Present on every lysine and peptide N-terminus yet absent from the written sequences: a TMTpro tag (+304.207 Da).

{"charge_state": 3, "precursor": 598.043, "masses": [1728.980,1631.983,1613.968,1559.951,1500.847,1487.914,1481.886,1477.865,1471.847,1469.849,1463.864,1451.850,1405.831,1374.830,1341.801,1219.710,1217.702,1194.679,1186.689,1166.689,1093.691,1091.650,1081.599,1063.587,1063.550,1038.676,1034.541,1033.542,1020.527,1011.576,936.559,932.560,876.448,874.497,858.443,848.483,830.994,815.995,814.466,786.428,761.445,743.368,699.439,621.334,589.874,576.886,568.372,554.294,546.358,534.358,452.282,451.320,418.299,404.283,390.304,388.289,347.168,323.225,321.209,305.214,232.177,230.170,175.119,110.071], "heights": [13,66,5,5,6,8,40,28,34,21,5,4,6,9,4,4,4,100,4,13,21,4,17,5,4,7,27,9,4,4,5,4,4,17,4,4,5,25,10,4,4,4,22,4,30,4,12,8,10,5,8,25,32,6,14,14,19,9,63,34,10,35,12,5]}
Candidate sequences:
- IQKDTFK (95%)
Elemental formula: C64[13C]21H141N13[15N]6O21 | Calculated monoisotopic mass: 1791.1076 Da | Share of listed intensity explained: 19% | Bonds covered: 5 of 6 | Source protein: Asporin (Aspn, Q99MQ4) | Position in protein: 179-185 | Observed mass: 1791.107 Da | Order taken from the database: T5-F6
Peak assignments: whole tag (305.214); a1 (390.304); b1 (418.299); y1 (451.320); b2 (546.358); y3 (699.439); y4 (814.466); b4 (1093.691); b6 (1341.801); y6 (1374.830)

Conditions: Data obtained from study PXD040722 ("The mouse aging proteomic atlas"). The specimen is from Mus musculus. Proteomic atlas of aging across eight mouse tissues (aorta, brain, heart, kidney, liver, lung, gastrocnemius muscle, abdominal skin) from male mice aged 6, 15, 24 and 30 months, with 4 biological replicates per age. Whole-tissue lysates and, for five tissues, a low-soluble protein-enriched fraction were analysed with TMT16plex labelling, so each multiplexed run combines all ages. The peptides come from proteins digested with trypsin. Run on Orbitrap Fusion Lumos.